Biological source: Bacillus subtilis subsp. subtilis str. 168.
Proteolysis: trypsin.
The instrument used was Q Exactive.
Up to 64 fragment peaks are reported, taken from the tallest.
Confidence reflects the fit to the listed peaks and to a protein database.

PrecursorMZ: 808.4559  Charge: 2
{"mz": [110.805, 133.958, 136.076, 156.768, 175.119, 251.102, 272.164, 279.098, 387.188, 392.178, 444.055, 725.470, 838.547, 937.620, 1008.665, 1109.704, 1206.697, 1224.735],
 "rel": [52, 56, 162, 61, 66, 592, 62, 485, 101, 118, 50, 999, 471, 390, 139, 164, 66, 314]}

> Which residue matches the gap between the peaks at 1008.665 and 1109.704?
The spacing of 101.039 matches threonine (T), whose residue mass is 101.048.

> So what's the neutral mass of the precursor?
The m/z less the proton mass (1.00728), all multiplied by 2, is 1614.897 Da.

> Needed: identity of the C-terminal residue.
Arginine (R).

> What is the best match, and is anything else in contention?
DYIDTAVIPLINIR (confidence 99%)

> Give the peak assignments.
ion	m/z
y1	175.119
y6	725.470
y7	838.547
y8	937.620
y9	1008.665
y10	1109.704
y11	1224.735
b2	279.098
b3	392.178
a2	251.102
int(DTAV)	387.188
imm Y	136.076

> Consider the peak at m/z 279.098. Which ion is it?
Ion: b2. m/z: 279.098. Corresponds to the first 2 residues (DY), charge 1+.

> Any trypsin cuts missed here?
Zero missed sites.

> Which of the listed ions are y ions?
y1, y6, y7, y8, y9, y10 and y11.